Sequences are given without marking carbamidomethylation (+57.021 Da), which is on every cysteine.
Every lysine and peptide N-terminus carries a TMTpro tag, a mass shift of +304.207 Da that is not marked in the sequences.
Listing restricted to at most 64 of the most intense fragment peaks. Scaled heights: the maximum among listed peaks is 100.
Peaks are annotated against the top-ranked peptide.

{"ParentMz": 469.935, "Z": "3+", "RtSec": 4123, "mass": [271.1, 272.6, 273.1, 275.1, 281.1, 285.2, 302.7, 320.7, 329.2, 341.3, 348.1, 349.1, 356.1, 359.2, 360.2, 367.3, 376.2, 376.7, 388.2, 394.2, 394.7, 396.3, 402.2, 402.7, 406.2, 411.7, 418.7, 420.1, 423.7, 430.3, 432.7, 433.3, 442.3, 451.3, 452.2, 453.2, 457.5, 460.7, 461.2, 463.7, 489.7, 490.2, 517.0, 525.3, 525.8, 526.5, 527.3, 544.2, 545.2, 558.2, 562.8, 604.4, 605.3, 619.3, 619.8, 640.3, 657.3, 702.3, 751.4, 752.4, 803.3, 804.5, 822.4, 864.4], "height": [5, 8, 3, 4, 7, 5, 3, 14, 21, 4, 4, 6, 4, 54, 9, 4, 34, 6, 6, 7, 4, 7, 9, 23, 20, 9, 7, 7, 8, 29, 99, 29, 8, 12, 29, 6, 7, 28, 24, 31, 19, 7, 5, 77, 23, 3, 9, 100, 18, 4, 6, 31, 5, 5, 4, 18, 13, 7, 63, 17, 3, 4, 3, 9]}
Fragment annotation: 359.2 y3; 430.3 y4; 544.2 y5; 657.3 y6; 329.2 y6++; 804.5 y7; 402.7 y7++; 604.4 b3; 751.4 b4; 864.4 b5; 432.7 b5++; 489.7 b6++; 525.3 b7++; 527.3 y5-NH3; 376.2 a1 or b4++; 360.2 y3 M+1; 545.2 y5 M+1; 605.3 b3 M+1; 752.4 b4 M+1
Putative peptide: VAEFINAPSR (confident)
Mods: only the fixed ones; Calculated mass: 1406.7843 Da; Explained intensity: 60%; Cleavages seen: 5 of 9; Source protein: cysteine desulfurase (KY5_1842c, A0A291Q4Z5); Residues: 82-91; Residues whose order the peaks leave open: V1-E3, P8-R10

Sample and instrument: The sample was sourced from Streptomyces formicae. The proteins underwent trypsin digestion. Run on Orbitrap Eclipse, fragmented with CID. The fragment scans are low resolution (about ±0.5 m/z).